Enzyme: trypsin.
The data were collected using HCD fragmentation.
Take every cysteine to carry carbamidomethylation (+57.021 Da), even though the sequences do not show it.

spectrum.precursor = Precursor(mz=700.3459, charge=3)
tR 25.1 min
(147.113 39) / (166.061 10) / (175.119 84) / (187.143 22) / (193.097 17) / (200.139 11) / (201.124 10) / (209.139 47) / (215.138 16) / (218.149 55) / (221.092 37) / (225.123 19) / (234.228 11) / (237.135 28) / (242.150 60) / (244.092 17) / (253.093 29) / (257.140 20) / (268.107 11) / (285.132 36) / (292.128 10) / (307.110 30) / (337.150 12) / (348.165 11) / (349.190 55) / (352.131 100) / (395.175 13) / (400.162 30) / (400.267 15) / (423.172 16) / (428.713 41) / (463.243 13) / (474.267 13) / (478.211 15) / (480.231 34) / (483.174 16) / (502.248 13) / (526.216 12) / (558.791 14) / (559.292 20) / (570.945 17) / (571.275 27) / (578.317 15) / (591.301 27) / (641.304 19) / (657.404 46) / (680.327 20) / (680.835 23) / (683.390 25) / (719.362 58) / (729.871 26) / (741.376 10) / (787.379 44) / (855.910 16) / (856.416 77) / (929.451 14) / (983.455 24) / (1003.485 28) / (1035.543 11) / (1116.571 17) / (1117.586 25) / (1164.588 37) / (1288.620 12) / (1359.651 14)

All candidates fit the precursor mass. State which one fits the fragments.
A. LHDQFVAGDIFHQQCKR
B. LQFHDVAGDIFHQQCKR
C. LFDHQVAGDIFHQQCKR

B (LQFHDVAGDIFHQQCKR). The b and y ion matches total 16 for A, 20 for B and 16 for C.

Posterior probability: 0.99
Matched peaks: 175.119 = y1 | 225.123 = b2-NH3 | 242.150 = b2 | 244.092 = int. AGD | 400.162 = int. FHD | 428.713 = y6 2+ | 463.243 = y3 | 502.248 = y7 2+ | 558.791 = y8 2+ | 570.945 = y14 3+ | 571.275 = y14 3+ isotope | 591.301 = y4 | 641.304 = b5 | 680.327 = y11 2+ | 680.835 = y11 2+ isotope | 719.362 = y5 | 729.871 = y12 2+ | 787.379 = y13 2+ | 855.910 = y14 2+ | 856.416 = y6 | 929.451 = y15 2+ | 983.455 = b9 | 1003.485 = y7 | 1116.571 = y8 | 1288.620 = y10 | 1359.651 = y11